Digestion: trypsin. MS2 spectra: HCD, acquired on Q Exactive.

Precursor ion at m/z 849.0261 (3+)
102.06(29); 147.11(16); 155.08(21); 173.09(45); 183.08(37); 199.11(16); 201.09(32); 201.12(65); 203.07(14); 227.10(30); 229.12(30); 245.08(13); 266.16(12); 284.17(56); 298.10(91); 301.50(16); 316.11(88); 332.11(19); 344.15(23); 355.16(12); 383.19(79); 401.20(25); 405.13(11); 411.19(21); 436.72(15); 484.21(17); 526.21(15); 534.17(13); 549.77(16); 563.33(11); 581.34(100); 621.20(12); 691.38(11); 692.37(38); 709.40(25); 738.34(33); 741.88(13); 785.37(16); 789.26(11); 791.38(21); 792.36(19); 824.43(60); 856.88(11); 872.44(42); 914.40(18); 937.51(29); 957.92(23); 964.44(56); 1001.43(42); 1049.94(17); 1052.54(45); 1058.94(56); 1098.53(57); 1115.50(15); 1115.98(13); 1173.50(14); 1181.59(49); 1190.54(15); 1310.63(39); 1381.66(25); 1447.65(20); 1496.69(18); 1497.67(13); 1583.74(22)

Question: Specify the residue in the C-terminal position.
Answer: Lysine, written K.

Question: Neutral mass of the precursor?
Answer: Applying (m/z − 1.00728) × 3 yields 2544.056 Da.

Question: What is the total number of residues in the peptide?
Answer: Length: 23 residues.

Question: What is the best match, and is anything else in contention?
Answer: {"EADIDSSDESDAEEDIDQPTVHK": "99%"}

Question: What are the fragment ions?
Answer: 102.06 -> a1 | 147.11 -> y1 | 173.09 -> a2 | 183.08 -> b2-18 | 199.11 -> internal PT | 201.09 -> b2 | 201.12 -> internal TV | 203.07 -> internal DS | 229.12 -> internal DI | 245.08 -> internal DE | 266.16 -> y2-18 | 284.17 -> y2 | 298.10 -> b3-18 | 316.11 -> b3 | 332.11 -> internal SDE | 344.15 -> internal DID | 405.13 -> internal DSSD | 411.19 -> b4-18 | 526.21 -> b5-18 | 563.33 -> y5-18 | 581.34 -> y5 | 692.37 -> y6-17 | 709.40 -> y6 | 792.36 -> y14^2+ | 824.43 -> y7 | 856.88 -> y15^2+ | 914.40 -> y16^2+ | 937.51 -> y8 | 957.92 -> y17^2+ | 1001.43 -> y18^2+ | 1049.94 -> y19-18^2+ | 1052.54 -> y9 | 1058.94 -> y19^2+ | 1181.59 -> y10 | 1310.63 -> y11 | 1381.66 -> y12 | 1496.69 -> y13 | 1583.74 -> y14

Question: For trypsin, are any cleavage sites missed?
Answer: Count: 0.

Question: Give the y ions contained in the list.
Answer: y1, y2, y5, y6, y7, y8, y9, y10, y11, y12, y13, y14, y15, y16, y17, y18 and y19.

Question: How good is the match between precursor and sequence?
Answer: Against the calculated m/z of 849.0281, the error is -2.3 ppm.

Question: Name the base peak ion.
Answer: It is y5 at m/z 581.34: the last 5 residues (PTVHK), charge 1+.